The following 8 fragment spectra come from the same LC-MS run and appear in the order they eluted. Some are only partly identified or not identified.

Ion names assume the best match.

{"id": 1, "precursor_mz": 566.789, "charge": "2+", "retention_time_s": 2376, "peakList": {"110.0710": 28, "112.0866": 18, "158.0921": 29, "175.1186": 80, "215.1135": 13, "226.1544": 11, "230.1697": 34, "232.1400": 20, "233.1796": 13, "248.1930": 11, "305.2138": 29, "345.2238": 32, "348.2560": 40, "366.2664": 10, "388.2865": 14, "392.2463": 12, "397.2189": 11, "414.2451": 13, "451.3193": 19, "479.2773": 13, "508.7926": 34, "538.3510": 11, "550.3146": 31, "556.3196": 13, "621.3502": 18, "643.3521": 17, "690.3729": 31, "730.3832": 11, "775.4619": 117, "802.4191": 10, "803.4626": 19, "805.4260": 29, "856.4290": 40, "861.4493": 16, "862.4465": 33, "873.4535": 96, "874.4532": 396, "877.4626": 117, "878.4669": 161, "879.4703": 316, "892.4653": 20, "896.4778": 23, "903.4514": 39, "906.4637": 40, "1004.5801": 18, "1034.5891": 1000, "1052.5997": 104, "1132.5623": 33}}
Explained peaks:
175.1186: y(1)
232.1400: y(2)
345.2238: y(3)
392.2463: b(1)
479.2773: b(2)
550.3146: b(3)
621.3502: b(4)
158.0921: y(1)-17
215.1135: y(2)-17
414.2451: y(4)-98
556.3196: y(6)-98
643.3521: y(7)-98
690.3729: b(5)-98
803.4626: b(6)-98
1132.5623: parent
112.0866: immonium R-17
305.2138: whole tag
Peptide: (+304.21)-SSAAS(+79.97)LGR (strong, 90%)

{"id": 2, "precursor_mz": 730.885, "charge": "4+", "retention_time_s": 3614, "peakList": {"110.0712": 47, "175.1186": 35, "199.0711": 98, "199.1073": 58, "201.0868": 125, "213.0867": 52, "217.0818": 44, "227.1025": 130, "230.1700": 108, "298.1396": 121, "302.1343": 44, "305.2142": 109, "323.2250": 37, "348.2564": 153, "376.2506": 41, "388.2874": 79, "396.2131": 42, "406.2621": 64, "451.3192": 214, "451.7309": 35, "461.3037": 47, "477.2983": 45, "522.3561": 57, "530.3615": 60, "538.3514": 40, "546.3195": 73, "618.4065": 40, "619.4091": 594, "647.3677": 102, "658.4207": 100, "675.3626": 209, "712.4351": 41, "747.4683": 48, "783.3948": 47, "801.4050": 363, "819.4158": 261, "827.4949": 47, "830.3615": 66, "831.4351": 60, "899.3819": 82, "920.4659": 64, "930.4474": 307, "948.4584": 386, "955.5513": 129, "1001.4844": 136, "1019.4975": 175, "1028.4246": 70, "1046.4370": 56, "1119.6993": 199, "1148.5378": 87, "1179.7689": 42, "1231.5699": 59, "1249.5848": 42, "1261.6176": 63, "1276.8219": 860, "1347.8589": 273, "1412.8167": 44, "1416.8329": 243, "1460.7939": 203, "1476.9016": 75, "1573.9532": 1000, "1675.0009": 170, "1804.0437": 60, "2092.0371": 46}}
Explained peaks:
451.3192: y(1)
522.3561: y(2)
619.4091: y(3)
747.4683: y(4)
1179.7689: y(5)
1276.8219: y(6)
1347.8589: y(7)
1476.9016: y(8)
1573.9532: y(9)
1675.0009: y(10)
1804.0437: y(11)
406.2621: b(1)
477.2983: b(2)
830.3615: b(5)
1046.4370: b(7)
546.3195: b(3)-98
675.3626: b(4)-98
819.4158: b(6)-98
899.3819: b(6)-18
948.4584: b(7)-98
1028.4246: b(7)-18
1019.4975: b(8)-98
1148.5378: b(9)-98
1249.5848: b(10)-98
199.0711: internal SE-18
199.1073: internal TP
201.0868: internal EA
217.0818: internal SE
227.1025: internal PE
298.1396: internal PEA
302.1343: internal AET
530.3615: internal PK(+304.21)
658.4207: internal PK(+304.21)Q
827.4949: internal PEAPK(+304.21)
955.5513: internal PEAPK(+304.21)Q
305.2142: whole tag
Peptide: (+304.21)-TAS(+79.97)EGSEAETPEAPK(+304.21)QPAK(+304.21) (very strong, 99%)

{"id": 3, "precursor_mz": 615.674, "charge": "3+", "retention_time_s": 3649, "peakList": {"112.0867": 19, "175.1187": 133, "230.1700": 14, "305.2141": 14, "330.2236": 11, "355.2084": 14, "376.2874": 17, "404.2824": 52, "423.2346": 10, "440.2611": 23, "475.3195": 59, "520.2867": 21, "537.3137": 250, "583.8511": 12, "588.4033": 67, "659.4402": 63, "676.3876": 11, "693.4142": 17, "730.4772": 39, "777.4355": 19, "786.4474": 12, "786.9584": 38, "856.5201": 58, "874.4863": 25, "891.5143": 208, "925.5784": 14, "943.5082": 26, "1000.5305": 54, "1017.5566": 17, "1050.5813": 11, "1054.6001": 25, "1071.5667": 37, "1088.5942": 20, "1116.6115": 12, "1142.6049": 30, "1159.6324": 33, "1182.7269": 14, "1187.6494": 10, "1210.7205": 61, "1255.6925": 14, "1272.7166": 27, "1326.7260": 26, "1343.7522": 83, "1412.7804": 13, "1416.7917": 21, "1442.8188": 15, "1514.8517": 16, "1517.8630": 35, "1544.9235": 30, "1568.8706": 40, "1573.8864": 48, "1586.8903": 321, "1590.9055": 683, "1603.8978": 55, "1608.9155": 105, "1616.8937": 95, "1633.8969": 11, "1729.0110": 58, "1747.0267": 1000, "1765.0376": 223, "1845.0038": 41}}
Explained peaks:
175.1187: y(1)
440.2611: y(4)
537.3137: y(5)
693.4142: y(6)
891.5143: y(8)
404.2824: b(1)
475.3195: b(2)
588.4033: b(3)
659.4402: b(4)
730.4772: b(5)
423.2346: y(4)-17
520.2867: y(5)-17
676.3876: y(6)-17
777.4355: y(7)-17
874.4863: y(8)-17
1017.5566: y(10)-98
1088.5942: y(11)-98
1159.6324: y(12)-98
1272.7166: y(13)-98
1343.7522: y(14)-98
856.5201: b(7)-98
1210.7205: b(10)-98
786.9584: b(14)-98^2
376.2874: a(1)
1845.0038: parent
355.2084: internal PTR
112.0867: immonium R-17
305.2141: whole tag
Peptide: (+304.21)-VALAAGS(+79.97)PTRPPPAR (very strong, 99%)

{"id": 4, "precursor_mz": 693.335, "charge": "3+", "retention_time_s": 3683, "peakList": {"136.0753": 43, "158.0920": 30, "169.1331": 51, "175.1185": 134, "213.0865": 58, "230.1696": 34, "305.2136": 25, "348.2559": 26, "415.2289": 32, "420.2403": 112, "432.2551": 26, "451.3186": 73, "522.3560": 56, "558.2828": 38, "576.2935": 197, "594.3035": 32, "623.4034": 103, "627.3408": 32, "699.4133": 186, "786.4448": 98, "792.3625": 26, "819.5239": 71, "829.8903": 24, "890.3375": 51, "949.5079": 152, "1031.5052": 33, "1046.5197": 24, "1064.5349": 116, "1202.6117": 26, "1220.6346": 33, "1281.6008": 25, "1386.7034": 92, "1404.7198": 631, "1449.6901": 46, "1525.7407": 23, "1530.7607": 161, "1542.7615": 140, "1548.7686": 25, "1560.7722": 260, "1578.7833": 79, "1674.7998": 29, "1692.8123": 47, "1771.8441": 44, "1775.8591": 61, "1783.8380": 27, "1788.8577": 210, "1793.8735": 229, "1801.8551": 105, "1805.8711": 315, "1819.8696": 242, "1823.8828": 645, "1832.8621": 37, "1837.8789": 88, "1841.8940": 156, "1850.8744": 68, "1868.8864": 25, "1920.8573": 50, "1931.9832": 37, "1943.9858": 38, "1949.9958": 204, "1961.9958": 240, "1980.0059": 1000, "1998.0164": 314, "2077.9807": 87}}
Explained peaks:
175.1185: y(1)
432.2551: y(4)
699.4133: y(7)
786.4448: y(8)
949.5079: y(9)
1064.5349: y(10)
1220.6346: y(11)
420.2403: b(1)
594.3035: b(3)
158.0920: y(1)-17
415.2289: y(4)-17
1046.5197: y(10)-18
1386.7034: y(13)-98
1560.7722: y(15)-98
576.2935: b(3)-18
1031.5052: b(7)-98
1281.6008: b(9)-98
1449.6901: b(11)-98
1548.7686: b(12)-98
1692.8123: b(14)-98
2077.9807: parent
136.0753: immonium Y
305.2136: whole tag
Peptide: (+304.21)-DSSPS(+79.97)RDYSPAVSGLR (weak, 60%); (+304.21)-DSS(+79.97)PSRDYSPAVSGLR (very weak, 35%)
The site of the modification is ambiguous.

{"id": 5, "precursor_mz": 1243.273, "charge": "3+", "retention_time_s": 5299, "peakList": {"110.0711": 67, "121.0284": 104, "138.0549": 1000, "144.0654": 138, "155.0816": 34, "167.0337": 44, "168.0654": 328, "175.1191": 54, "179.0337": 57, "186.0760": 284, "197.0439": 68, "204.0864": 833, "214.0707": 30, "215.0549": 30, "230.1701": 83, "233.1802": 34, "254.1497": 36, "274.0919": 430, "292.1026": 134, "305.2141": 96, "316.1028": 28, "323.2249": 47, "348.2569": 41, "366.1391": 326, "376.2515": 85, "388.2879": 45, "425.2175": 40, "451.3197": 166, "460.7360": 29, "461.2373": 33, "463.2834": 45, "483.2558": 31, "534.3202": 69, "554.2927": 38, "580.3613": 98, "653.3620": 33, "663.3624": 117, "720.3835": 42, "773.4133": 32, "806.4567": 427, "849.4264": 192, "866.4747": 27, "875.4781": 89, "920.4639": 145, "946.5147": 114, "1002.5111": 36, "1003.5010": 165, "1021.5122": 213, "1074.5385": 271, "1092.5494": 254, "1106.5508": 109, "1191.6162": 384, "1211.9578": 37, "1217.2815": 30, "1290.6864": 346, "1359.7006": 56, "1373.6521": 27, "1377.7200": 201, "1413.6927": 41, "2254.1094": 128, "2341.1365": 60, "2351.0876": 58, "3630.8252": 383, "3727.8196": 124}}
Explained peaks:
451.3197: y(1)
580.3613: y(2)
806.4567: y(4)
2351.0876: y(18)
376.2515: b(1)
463.2834: b(2)
534.3202: b(3)
663.3624: b(4)
720.3835: b(5)
849.4264: b(6)
920.4639: b(7)
1021.5122: b(8)
1092.5494: b(9)
1191.6162: b(10)
1290.6864: b(11)
1377.7200: b(12)
875.4781: y(5)-98
946.5147: y(6)-98
1106.5508: y(7)-98
1003.5010: b(8)-18
1074.5385: b(9)-18
1359.7006: b(12)-18
348.2569: a(1)
3727.8196: parent
155.0816: internal PG
254.1497: internal PGV
483.2558: internal PGVTQ
554.2927: internal PGVTQA
110.0711: immonium H
305.2141: whole tag
Peptide: (+304.21)-ASAEGEATAVVSPGVTQAVVEEHC(+57.02)AS(+79.97)PEEK(+304.21) (very strong, 99%)

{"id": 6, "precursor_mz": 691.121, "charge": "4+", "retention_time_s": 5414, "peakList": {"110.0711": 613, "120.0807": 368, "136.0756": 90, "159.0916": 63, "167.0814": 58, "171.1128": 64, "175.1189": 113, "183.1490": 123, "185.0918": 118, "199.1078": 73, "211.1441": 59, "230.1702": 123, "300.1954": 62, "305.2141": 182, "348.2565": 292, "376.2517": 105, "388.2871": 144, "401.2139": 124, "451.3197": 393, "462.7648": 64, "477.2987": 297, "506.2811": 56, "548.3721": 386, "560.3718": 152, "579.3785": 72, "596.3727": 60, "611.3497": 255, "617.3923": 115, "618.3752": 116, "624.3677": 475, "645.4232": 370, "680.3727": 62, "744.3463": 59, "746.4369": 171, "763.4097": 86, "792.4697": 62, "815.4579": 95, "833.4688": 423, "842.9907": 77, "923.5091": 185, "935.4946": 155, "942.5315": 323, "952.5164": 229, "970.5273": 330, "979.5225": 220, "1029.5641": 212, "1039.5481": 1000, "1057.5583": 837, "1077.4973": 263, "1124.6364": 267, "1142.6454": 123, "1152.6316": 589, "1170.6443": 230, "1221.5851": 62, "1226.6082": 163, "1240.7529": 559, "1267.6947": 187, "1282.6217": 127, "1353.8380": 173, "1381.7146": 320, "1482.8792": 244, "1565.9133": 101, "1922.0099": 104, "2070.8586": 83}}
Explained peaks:
175.1189: y(1)
401.2139: y(3)
611.3497: y(5)
1077.4973: y(9)
477.2987: b(2)
624.3677: b(3)
1240.7529: b(6)
1353.8380: b(7)
1482.8792: b(8)
792.4697: b(9)^2
842.9907: b(10)^2
680.3727: y(6)-98
979.5225: y(9)-98
1565.9133: b(9)-18
596.3727: a(3)
617.3923: internal PSK(+304.21)
120.0807: immonium F
305.2141: whole tag
Peptide: (+304.21)-TAFPSK(+304.21)LETTPTTS(+79.97)PLPER (strong, 95%)

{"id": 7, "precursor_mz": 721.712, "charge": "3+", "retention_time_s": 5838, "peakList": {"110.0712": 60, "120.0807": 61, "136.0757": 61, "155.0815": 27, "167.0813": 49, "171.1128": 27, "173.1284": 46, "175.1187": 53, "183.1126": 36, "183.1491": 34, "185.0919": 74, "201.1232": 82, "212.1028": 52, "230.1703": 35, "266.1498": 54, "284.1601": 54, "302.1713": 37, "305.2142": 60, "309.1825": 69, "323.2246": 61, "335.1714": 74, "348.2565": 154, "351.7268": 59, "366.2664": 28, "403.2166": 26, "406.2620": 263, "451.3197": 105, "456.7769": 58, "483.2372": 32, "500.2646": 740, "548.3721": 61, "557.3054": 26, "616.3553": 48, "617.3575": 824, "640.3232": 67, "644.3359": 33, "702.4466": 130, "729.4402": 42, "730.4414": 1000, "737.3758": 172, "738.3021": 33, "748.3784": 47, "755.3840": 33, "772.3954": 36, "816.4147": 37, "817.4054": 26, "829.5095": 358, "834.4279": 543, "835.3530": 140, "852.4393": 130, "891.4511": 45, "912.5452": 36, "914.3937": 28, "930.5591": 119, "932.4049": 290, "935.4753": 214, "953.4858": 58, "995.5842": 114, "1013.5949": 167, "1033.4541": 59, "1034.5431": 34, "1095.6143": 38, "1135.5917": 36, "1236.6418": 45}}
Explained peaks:
175.1187: y(1)
403.2166: y(3)
500.2646: y(4)
738.3021: y(6)
835.3530: y(7)
932.4049: y(8)
1033.4541: y(9)
406.2620: b(1)
617.3575: b(3)
730.4414: b(4)
829.5095: b(5)
930.5591: b(6)
483.2372: y(4)-17
640.3232: y(6)-98
737.3758: y(7)-98
834.4279: y(8)-98
914.3937: y(8)-18
935.4753: y(9)-98
1034.5431: y(10)-98
1135.5917: y(11)-98
1236.6418: y(12)-98
912.5452: b(6)-18
1013.5949: b(7)-18
702.4466: a(4)
155.0815: internal PG
173.1284: internal VT-28
183.1126: internal VT-18
201.1232: internal VT
212.1028: internal PN
284.1601: internal VTT-18
302.1713: internal VTT
305.2142: whole tag
Peptide: (+304.21)-TPNIVTTVTPPGT(+79.97)PPMR (very strong, 99%)

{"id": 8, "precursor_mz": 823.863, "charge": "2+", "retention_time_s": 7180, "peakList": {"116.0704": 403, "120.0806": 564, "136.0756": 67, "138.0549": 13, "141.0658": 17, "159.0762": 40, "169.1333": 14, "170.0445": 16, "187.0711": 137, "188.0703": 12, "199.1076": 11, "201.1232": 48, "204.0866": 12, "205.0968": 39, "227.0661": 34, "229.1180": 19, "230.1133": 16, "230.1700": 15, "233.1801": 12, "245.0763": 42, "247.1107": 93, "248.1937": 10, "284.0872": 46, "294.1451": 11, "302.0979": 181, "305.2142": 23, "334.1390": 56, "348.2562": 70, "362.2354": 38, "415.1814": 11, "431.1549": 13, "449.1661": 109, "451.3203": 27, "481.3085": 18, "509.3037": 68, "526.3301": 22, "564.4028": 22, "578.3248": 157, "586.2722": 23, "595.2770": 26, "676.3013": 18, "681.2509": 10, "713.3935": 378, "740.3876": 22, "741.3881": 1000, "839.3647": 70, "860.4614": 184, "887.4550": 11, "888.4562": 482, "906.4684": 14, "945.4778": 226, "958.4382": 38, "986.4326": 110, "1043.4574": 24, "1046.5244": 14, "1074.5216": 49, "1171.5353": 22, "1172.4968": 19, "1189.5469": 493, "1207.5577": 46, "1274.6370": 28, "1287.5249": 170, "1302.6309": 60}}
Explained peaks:
116.0704: y(1)
247.1107: y(2)
362.2354: b(1)
509.3037: b(2)
676.3013: b(3)
839.3647: b(4)
986.4326: b(5)
1043.4574: b(6)
1172.4968: b(7)
1287.5249: b(8)
578.3248: b(3)-98
741.3881: b(4)-98
888.4562: b(5)-98
945.4778: b(6)-98
1074.5216: b(7)-98
1189.5469: b(8)-98
1302.6309: b(9)-98
481.3085: a(2)
958.4382: a(5)
159.0762: internal GE-28
187.0711: internal GE
201.1232: internal DL-28
205.0968: internal FG
227.0661: internal ED-18
229.1180: internal DL
245.0763: internal ED
284.0872: internal GED-18
302.0979: internal GED
334.1390: internal FGE
415.1814: internal GEDL
449.1661: internal FGED
120.0806: immonium F
136.0756: immonium Y
305.2142: whole tag
Peptide: (+304.21)-GFS(+79.97)YFGEDLMP (very strong, 99%)

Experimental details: The analysed material came from Rattus norvegicus. The sample: material: hippocampus; time: aged (70 weeks old at start); extract: phosphopeptide enrichment; tmt mix: ethanol gavage and water gavage rats; fraction: 5. Cleaved with trypsin. The mass spectrometer was Q Exactive HF.